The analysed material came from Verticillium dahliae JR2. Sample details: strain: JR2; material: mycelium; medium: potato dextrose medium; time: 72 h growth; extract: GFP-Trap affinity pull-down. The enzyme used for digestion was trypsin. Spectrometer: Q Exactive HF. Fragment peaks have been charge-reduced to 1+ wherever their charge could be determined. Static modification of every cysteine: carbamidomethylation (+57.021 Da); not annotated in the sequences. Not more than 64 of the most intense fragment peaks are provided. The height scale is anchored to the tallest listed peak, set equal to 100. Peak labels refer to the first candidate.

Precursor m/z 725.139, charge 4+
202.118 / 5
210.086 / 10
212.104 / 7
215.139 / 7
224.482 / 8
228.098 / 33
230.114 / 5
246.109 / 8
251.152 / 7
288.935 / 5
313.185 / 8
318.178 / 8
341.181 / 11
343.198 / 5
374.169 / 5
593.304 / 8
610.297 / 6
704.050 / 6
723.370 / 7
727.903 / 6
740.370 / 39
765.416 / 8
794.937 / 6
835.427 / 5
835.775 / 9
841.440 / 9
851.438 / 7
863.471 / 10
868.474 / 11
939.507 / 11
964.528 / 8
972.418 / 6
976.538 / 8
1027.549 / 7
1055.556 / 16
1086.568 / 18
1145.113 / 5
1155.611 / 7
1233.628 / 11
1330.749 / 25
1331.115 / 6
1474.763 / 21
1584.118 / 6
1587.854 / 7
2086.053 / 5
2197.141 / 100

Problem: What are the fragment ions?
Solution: {"318.178": "y3 +GNK", "593.304": "y5 +FQ", "740.370": "y6 +F", "868.474": "y7 +K", "939.507": "y8 +A", "1086.568": "y9 +F", "1233.628": "y10 +F", "1474.763": "y13 +GAL", "1587.854": "y14 +L", "976.538": "y18 2+", "1055.556": "y20 2+ +GT", "704.050": "y20 3+", "2197.141": "y21 +S", "1155.611": "y22 2+ +I", "246.109": "b3 +ASS", "851.438": "y7-NH3", "228.098": "b3-H2O", "341.181": "b4-H2O", "202.118": "int(QT-CO)", "212.104": "int(QT-H2O)", "215.139": "int(TI)", "230.114": "int(QT)", "343.198": "int(IQT)"}

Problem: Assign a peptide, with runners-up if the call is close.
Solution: ASSIQTISGTGAVHLGALFFAKFFQGNK, 0.99

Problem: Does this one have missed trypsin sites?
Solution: 1 missed: after K22.

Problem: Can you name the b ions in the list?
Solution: b3.

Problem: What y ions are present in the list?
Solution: y3, y5, y6, y7, y8, y9, y10, y13, y14, y18, y20, y21 and y22.